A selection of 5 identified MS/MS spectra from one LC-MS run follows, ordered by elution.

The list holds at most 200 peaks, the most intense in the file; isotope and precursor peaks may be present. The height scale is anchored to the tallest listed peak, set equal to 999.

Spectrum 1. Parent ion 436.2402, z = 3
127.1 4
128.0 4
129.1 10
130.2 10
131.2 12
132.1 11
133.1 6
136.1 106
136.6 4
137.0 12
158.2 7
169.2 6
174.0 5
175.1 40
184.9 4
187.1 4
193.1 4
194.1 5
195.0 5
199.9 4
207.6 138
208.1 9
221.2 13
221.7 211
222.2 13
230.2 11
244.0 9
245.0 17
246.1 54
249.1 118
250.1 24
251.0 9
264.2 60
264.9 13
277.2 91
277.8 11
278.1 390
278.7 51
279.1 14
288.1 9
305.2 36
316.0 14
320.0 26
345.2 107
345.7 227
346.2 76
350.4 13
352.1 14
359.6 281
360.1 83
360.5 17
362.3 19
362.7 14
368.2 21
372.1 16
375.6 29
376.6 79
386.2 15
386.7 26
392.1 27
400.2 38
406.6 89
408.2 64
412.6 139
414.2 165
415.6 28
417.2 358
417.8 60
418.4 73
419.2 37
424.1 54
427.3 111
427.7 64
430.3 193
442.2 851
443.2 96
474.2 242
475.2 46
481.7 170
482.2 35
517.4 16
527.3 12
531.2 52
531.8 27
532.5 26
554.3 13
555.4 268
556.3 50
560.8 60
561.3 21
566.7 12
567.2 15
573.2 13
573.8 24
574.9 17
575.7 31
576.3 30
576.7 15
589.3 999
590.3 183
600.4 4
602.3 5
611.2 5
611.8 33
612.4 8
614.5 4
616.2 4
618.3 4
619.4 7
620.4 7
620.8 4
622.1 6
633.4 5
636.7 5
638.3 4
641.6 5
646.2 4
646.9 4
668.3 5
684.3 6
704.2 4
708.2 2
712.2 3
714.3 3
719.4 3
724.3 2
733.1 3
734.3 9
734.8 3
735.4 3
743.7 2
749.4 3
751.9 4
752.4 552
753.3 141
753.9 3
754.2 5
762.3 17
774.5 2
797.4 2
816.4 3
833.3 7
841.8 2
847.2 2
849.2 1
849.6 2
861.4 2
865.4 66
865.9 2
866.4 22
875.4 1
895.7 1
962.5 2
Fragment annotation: y5 at 589.3 | b1 at 442.2 | y6 at 752.4 | b2++ at 278.1 | b4++ at 417.2 | b3++ at 359.6 | b2 at 555.4 | y4 at 474.2 | b1++ at 221.7 | prec-H2O+++ at 430.3 | y5 isotope at 590.3 | b5++ at 481.7 | a1 at 414.2 | y6 isotope at 753.3 | y3 at 345.2 | Y immonium at 136.1 | b1 isotope at 443.2 | y6++ at 376.6 | y7 at 865.4 | y2 at 246.1 | b2 isotope at 556.3 | y4 isotope at 475.2 | y1 at 175.1
Peptide: [TMTpro]-HLYDEVAR (high, 99%)
Mods: a TMTpro tag on the N-terminus | Calculated mass: 1305.7002 Da | Precursor error: -1.1 ppm | Bonds covered: 7 of 7 | Order not shown by the fragments: none

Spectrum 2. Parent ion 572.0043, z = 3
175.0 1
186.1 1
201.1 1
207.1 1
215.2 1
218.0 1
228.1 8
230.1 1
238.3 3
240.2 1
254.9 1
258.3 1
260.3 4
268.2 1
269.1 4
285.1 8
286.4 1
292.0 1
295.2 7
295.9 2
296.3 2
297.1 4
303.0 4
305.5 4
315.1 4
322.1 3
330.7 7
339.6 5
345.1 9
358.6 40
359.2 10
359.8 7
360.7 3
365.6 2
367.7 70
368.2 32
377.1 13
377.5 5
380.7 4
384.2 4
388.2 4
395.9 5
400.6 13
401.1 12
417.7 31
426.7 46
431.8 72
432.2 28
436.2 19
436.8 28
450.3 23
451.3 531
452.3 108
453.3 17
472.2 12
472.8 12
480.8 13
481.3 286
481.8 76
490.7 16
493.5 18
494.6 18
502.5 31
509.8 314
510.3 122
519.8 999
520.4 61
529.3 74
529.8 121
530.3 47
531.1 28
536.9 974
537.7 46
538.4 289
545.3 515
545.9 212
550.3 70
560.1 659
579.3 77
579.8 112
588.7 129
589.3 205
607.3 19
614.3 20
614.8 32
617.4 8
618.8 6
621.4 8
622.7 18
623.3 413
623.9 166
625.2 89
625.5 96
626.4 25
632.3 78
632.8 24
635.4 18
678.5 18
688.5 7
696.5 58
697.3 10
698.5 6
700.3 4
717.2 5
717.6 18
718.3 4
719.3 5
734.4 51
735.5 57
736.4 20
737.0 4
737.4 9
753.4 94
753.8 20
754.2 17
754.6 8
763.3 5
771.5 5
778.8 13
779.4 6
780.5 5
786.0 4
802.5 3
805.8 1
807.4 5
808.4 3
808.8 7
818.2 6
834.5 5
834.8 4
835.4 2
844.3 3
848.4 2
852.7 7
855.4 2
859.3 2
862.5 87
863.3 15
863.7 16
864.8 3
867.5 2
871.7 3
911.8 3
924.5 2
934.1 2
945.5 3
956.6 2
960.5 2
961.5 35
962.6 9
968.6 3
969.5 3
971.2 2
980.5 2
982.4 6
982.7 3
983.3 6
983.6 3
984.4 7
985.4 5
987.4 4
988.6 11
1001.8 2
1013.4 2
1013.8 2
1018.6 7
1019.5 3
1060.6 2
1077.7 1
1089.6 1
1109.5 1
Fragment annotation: y1 at 451.3 | b9++ at 545.3 | b11-H2O++ at 623.3 | b8++ at 509.8 | y2 at 538.4 | b7++ at 481.3 | b10++ at 589.3 | b10-H2O++ at 579.8 | y1 isotope at 452.3 | y3 at 625.5 | y5 at 753.4 | b6 at 862.5 | b11++ at 632.3 | b6++ at 431.8 | y2-H2O at 520.4 | y4 at 696.5 | y5-H2O at 735.5 | b5 at 734.4 | y6++ at 426.7 | b7 at 961.5 | y6-H2O++ at 417.7 | y3 isotope at 626.4 | y5-H2O isotope at 736.4 | b6 isotope at 863.3 | y4 isotope at 697.3 | b7 isotope at 962.6
Peptide: [TMTpro]-TAGTVQVGASSK[TMTpro] (high, 99%)
Mods: a TMTpro tag on the N-terminus and a TMTpro tag on K12 | Calculated mass: 1712.9918 Da | Precursor error: -0.4 ppm | Bonds covered: 7 of 11 | Order not shown by the fragments: T1-V5

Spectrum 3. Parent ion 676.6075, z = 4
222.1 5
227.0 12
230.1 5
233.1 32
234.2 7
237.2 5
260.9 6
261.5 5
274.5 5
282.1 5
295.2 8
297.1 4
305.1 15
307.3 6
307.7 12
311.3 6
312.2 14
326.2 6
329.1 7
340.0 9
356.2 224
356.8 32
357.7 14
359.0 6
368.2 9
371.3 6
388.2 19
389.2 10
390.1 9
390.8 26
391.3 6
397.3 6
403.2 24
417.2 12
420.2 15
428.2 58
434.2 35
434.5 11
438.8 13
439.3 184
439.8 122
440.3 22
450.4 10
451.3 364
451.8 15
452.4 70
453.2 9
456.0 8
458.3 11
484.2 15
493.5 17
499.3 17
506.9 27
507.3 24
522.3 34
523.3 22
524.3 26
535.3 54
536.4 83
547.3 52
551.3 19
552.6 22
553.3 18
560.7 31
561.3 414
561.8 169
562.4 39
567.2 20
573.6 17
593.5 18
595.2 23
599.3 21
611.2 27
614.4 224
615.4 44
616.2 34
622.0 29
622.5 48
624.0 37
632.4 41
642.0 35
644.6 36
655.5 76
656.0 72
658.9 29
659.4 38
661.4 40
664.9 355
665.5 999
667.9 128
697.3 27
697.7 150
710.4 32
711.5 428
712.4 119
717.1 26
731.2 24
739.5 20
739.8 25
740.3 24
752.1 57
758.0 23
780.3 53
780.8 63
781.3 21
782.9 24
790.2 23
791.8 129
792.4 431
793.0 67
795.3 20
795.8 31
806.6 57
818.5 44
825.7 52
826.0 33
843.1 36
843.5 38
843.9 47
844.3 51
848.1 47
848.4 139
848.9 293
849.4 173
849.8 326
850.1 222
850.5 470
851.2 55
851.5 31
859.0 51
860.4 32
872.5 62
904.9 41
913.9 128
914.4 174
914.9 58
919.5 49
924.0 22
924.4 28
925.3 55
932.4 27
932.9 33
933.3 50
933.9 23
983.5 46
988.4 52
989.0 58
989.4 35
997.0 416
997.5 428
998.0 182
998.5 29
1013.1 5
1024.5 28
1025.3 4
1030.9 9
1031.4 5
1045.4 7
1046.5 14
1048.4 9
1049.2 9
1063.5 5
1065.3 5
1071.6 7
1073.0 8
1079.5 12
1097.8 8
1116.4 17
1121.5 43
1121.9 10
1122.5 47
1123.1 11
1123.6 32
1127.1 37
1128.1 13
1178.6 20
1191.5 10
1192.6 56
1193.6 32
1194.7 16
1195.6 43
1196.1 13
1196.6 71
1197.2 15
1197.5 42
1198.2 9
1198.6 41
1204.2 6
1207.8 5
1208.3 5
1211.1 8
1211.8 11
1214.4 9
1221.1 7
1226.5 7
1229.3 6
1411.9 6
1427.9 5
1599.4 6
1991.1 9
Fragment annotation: b15+++ at 665.5 | y11++ at 792.4 | y3 at 711.5 | b15++ at 997.0 | b7++ at 561.3 | y1 at 451.3 | y12++ at 849.8 | y3++ at 356.2 | y2 at 614.4 | b5++ at 439.3 | y13++ at 914.4 | b16+++ at 697.7 | y3 isotope at 712.4 | b11+++ at 536.4 | b8 at 1192.6 | y2 isotope at 615.4 | b7 at 1121.5 | b3 at 661.4 | b17++ at 1127.1 | b8 isotope at 1193.6 | b10++ at 739.5
Peptide: [TMTpro]-RVTTDEDAREELSGEPYK[TMTpro] (high, 99%)
Mods: a TMTpro tag on the N-terminus and a TMTpro tag on K18 | Calculated mass: 2702.4008 Da | Precursor error: +0.0 ppm | Bonds covered: 10 of 17 | Order not shown by the fragments: R1-T3, T4-D5, R9-E10, L12-E15

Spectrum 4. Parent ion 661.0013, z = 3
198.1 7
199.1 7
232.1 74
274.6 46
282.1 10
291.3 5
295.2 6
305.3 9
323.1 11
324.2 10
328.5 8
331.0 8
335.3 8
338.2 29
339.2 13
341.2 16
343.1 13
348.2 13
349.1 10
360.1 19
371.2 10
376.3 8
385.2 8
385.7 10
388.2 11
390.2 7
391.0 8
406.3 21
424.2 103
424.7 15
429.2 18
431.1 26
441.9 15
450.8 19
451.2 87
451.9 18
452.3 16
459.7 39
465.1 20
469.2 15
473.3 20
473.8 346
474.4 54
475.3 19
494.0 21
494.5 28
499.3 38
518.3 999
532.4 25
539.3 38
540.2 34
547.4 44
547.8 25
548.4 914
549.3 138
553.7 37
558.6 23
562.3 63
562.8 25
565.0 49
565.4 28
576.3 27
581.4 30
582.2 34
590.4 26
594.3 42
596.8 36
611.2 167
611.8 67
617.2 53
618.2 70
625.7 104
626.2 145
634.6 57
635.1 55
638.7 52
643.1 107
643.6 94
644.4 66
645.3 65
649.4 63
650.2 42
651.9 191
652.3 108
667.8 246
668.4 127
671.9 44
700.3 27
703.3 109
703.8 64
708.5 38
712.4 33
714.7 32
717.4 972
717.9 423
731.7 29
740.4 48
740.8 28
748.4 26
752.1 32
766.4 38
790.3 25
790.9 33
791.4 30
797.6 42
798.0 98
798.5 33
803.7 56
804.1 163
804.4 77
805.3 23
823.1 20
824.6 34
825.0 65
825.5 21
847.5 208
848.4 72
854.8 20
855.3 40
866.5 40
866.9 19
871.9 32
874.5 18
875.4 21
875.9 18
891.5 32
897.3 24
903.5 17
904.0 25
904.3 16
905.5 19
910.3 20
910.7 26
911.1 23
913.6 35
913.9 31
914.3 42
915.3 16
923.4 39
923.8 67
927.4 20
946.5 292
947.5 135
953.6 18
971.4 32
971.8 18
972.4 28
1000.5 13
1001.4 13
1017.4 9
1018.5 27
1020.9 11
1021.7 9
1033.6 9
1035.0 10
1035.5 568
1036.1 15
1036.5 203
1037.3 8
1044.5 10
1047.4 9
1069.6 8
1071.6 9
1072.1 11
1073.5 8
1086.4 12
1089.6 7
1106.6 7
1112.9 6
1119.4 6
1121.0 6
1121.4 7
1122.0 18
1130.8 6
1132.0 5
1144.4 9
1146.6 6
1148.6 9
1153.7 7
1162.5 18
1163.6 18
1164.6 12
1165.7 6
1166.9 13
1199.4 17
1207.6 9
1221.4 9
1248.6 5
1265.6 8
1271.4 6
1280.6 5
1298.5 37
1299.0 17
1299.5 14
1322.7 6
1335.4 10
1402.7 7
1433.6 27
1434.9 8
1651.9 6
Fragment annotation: y8++ at 518.3 | y8 at 1035.5 | b7++ at 473.8 | b7 at 946.5 | b6 at 847.5 | b7 isotope at 947.5 | b6++ at 424.2 | b10++ at 643.6 | b6 isotope at 848.4 | b3 at 562.3 | y2 at 338.2 | b5 at 790.3 | b1 at 406.3
Peptide: [TMTpro]-TVGLDGVPDQQDNYR (fairly high, 85%) or something else (very low, 15%)
Mods: a TMTpro tag on the N-terminus | Calculated mass: 1979.9873 Da | Precursor error: -2.6 ppm | Bonds covered: 7 of 14 | Order not shown by the fragments: V2-G3, L4-D5, P8-Q10, Q11-N13, Y14-R15

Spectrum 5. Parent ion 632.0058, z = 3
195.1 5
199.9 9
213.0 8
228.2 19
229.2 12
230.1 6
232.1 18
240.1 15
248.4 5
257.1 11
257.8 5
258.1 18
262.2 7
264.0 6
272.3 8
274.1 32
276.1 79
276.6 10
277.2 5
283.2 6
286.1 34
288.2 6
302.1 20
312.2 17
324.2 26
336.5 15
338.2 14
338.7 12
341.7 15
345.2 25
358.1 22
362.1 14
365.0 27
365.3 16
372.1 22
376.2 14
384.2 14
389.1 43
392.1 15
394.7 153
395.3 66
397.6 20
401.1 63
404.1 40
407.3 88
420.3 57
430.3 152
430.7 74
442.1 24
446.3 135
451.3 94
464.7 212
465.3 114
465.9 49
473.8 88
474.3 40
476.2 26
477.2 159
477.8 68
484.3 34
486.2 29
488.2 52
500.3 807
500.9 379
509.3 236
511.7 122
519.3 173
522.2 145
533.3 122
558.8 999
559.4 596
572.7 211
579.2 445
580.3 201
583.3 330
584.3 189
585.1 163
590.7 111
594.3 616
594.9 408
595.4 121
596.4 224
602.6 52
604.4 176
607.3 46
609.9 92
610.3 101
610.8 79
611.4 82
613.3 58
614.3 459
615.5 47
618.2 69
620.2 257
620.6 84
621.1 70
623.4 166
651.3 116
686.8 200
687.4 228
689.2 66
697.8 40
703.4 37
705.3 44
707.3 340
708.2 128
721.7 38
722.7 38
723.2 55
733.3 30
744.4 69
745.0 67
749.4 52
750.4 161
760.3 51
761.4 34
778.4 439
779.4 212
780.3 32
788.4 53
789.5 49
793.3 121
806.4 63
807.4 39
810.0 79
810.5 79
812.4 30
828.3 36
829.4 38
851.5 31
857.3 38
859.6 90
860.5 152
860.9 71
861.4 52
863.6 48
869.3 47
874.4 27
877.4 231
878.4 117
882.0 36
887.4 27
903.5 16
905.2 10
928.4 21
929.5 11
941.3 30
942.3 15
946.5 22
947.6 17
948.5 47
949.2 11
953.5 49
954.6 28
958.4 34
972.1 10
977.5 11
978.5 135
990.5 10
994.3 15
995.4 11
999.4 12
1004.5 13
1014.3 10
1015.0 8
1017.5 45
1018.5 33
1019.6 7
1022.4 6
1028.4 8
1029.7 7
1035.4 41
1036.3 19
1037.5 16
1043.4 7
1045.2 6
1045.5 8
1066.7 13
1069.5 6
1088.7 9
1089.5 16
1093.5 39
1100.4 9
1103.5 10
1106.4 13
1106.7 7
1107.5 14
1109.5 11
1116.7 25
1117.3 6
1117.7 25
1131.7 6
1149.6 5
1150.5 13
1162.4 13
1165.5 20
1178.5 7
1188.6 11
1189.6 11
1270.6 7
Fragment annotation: b9++ at 558.8 | b8-H2O++ at 500.3 | b10++ at 594.3 | y5 at 579.2 | y7 at 778.4 | y6 at 707.3 | b8++ or y10-H2O++ at 509.3 | y8 at 877.4 | b12++ at 687.4 | y7 isotope at 779.4 | y5 isotope at 580.3 | y8-H2O++ or b6++ at 430.3 | b15++ or y8-NH3 at 860.5 | y4 at 522.2 | y6 isotope at 708.2 | y8 isotope at 878.4 | b6 at 859.6 | y3 at 407.3 | y2 at 276.1 | b5 at 788.4 | y9 at 948.5 | y10 at 1035.4 | y14++ at 703.4 | b9 at 1116.7 | b7 at 946.5 | y10 isotope at 1036.3 | b7 isotope at 947.6
Peptide: [TMTpro]-AIAEVASAVAQGDMTR (high, 99%)
Mods: a TMTpro tag on the N-terminus | Calculated mass: 1892.9951 Da | Precursor error: +0.3 ppm | Bonds covered: 11 of 15 | Order not shown by the fragments: A1-I2, A3-V5, T15-R16

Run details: The material is from Streptomyces formicae. Conditions of this sample: material: whole-cell biomass; medium: SFM agar; time: 5 days growth. The proteins were cleaved with trypsin. The peptide ions were fragmented by CID; the mass spectrometer was Orbitrap Eclipse. Fragment tolerance: 0.5 m/z.